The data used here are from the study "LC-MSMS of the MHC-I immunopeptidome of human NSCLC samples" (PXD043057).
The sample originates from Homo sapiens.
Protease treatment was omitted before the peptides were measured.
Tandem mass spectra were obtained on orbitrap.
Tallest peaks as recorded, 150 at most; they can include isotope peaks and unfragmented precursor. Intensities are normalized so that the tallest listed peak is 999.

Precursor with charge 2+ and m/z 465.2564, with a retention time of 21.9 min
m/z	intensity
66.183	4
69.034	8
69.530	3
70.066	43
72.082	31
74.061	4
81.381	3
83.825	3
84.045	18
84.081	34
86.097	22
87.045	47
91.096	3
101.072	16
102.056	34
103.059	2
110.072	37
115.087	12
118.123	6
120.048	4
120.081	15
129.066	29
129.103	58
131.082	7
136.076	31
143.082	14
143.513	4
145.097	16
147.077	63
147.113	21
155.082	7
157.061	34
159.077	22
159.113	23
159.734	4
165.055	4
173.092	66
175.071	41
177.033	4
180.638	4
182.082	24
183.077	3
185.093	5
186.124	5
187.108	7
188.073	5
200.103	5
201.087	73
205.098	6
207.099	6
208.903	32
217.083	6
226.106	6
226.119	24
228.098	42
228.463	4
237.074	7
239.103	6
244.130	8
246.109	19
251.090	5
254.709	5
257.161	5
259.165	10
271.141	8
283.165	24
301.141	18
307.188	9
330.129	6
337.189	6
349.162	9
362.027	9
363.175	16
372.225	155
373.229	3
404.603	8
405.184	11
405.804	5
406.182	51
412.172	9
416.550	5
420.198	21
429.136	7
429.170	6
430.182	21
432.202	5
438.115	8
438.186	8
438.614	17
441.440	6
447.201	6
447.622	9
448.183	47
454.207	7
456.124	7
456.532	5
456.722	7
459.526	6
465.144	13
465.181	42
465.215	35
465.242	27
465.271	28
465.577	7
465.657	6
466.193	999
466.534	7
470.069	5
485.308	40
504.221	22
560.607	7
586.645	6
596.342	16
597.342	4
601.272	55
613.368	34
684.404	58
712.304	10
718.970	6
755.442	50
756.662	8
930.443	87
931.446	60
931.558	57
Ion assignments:
147.113	y1+ +K
372.225	y3+ +PQ
485.308	y4+ +L
613.368	y5+ +Q
307.188	y5++
684.404	y6+ +A
755.442	y7+ +A
175.071	b2+ +SS
246.109	b3+ +A
129.103	y1-H2O+
257.161	y2-H2O+
596.342	y5-NH3+
157.061	b2-H2O+
228.098	b3-H2O+
147.077	a2+
271.141	int. AAQ
70.066	imm. P
84.045	imm. Q-NH3
84.081	imm. K-NH3
86.097	imm. L/I
101.072	imm. Q
373.229	y3+ isotope
597.342	y5-NH3+ isotope
Peptide matches:
- SSAAQLPQK: 0.99
Modifications: none
Calculated mass: 928.4978 Da
Share of listed intensity explained: 24%
Protein match: Syndecan-3 (SDC3, O75056)
Residues: 369-377
Organism: Homo sapiens